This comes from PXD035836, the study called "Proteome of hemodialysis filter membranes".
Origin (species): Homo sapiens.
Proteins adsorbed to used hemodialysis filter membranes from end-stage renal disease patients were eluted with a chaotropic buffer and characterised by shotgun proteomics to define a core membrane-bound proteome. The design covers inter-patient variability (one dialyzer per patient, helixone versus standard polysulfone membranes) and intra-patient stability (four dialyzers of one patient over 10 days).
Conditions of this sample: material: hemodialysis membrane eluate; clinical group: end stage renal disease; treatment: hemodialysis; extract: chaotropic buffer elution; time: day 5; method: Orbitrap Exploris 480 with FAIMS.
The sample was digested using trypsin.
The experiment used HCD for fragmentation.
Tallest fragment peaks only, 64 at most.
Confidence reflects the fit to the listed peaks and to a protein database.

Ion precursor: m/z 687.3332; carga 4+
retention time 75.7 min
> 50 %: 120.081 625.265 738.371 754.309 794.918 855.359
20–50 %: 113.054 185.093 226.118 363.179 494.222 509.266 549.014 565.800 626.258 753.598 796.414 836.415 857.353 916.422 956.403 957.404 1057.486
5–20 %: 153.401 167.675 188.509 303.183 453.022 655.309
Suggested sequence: REGLLHSSHISEELTTTTEMMMGR 0.90
Calculated monoisotopic mass: 2745.2884 Da
Share of listed intensity explained: 58%
Bonds covered: 10 of 23
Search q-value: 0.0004
Source protein: Beta-parvin (PARVB, Q9HBI1)
Organism: Homo sapiens
Residues whose order the peaks leave open: R1-H9, S11-E13, M22-R24
Fragment ions: {"y3": 363.179, "y4": 494.222, "b9(2+)": 509.266, "b10(2+)": 565.800, "y5": 625.265, "b13(2+)": 738.371, "y6": 754.309, "b14(2+)": 794.918, "b15-H2O(2+)": 836.415, "y7": 855.359, "y8": 956.403, "y8 isotope": 957.404}